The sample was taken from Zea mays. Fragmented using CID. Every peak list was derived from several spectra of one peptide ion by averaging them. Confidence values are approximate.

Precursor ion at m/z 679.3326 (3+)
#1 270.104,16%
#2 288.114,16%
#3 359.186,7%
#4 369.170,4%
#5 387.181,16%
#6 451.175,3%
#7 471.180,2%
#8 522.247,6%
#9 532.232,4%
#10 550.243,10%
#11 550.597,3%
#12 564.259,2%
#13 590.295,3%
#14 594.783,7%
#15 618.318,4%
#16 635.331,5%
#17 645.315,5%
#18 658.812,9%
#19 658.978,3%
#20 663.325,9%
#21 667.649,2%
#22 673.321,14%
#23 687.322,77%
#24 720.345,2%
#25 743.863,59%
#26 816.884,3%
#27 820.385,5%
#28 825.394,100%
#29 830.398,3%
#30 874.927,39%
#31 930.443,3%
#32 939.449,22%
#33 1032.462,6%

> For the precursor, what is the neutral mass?
Evaluating 3 × (m/z − 1.00728) gives 2034.976 Da.

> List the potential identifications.
GTEVYLGQRPDTEQWTR, probability 99%

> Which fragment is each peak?
y(13)^2 825.394 | y(11)^2 687.322 | y(12)^2 743.863 | y(14)^2 874.927 | y(15)^2 939.449 | b(3)-H2O 270.104 | b(4) 387.181 | b(3) 288.114 | precursor-H2O^3 673.321 | b(5) 550.243 | b(6) 663.325 | y(10)^2 658.812 | y(9)^2 594.783 | a(4) 359.186 | y(8) 1032.462 | a(5) 522.247 | y(6) 820.385 | a(6) 635.331 | b(6)-H2O 645.315 | b(5)-H2O 532.232 | b(4)-H2O 369.170 | y(4) 590.295 | y(13)-NH3^2 816.884 | y(15)-H2O^2 930.443 | b(8)-H2O 830.398 | b(7) 720.345

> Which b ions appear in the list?
b3, b4, b5, b6 and b7.

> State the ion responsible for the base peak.
It is y(13)^2 at m/z 825.394: the last 13 residues (YLGQRPDTEQWTR), charge 2+.